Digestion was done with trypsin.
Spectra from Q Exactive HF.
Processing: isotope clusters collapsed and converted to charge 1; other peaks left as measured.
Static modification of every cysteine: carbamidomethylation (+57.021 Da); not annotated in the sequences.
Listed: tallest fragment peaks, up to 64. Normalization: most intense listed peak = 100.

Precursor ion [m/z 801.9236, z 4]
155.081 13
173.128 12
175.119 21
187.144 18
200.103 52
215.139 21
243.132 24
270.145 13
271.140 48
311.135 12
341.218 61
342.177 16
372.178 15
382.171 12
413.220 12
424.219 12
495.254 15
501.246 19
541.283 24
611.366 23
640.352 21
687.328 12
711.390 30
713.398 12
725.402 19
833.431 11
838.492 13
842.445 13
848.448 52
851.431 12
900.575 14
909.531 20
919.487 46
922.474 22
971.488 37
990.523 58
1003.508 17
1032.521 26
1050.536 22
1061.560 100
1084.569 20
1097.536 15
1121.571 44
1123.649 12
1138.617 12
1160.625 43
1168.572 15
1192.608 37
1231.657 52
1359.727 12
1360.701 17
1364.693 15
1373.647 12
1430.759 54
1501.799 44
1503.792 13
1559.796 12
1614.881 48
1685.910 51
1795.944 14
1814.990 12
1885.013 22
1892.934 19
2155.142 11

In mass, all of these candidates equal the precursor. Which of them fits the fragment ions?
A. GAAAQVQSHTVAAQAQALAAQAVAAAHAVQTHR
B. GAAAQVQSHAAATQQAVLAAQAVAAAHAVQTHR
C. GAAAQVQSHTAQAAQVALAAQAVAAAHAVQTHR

Which one? A, GAAAQVQSHTVAAQAQALAAQAVAAAHAVQTHR. Number of matched b and y ions: 22 for A, 17 for B and 18 for C.

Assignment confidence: confident, 99%
Peak annotations: 1061.56: y10; 990.52: y9; 1430.76: y14; 1231.66: y12; 848.45: y7; 200.10: b3; 1685.91: y17; 271.14: b4; 1614.88: y16; 919.49: y8; 1501.80: y15; 1121.57: b12; 1160.63: y11; 1192.61: b13; 711.39: y6; 1032.52: b11-H2O; 541.28: y4; 1885.01: y19; 1050.54: b11; 175.12: y1; 640.35: y5; 342.18: AAAQ internal; 1359.73: y13; 382.17: b5-NH3; 2155.14: y22